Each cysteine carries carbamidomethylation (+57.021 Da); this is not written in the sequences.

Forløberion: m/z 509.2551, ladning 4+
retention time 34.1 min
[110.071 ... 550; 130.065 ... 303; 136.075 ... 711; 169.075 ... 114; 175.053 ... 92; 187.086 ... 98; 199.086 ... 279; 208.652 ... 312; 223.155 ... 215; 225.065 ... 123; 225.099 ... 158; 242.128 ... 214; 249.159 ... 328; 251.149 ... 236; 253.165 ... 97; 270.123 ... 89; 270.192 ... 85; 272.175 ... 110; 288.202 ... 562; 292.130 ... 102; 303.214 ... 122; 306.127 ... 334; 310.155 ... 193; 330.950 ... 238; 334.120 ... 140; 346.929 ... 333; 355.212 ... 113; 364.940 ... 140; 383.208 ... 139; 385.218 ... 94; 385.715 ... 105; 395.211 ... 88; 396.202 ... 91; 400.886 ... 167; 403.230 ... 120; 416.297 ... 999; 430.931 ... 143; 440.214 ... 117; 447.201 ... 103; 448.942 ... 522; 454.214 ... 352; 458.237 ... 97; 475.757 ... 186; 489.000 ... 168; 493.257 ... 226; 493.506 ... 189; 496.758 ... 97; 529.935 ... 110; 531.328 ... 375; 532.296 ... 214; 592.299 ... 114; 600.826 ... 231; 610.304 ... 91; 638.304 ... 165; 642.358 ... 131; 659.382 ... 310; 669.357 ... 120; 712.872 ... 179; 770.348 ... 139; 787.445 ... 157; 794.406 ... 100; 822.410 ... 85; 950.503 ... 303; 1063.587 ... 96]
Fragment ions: 416.297: y3 | 136.075: imm. Y | 110.071: imm. H | 531.328: y4 | 306.127: a2 | 208.652: y3^2 | 659.382: y5 | 950.503: y7 | 251.149: int HI | 600.826: y9^2 | 493.257: precursor-CH4SO^4 | 223.155: int HI-CO | 532.296: y8^2 | 493.506: precursor-CH4SO^4 13C | 475.757: y7^2 | 712.872: y11^2 | 400.886: y9^3 | 225.099: int SH | 787.445: y6 | 334.120: b2 | 383.208: b3-CH4SO | 642.358: y5-NH3 | 303.214: y2 | 669.357: y10^2 | 529.935: y12^3 | 385.715: y6-NH3^2 | 447.201: b3 | 292.130: int YQ | 794.406: y12^2 | 1063.587: y8 | 385.218: y6-H2O^2 | 270.123: b2-CH4SO | 270.192: int LR
Candidate: M[Oxidation]WIYSHHIYQQDLRK
Confidence: 99%
Other contenders: none close
Formula: C93H136N26O24S; Theoretical neutral mass: 2032.9942 Da; Protein match: RWD domain-containing protein 2A (RWDD2A, Q9UIY3); Location: 158-172; Measured neutral mass: 2032.991 Da

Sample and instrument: organism=Homo sapiens. For digestion, trypsin was used. Fragmentation type: HCD.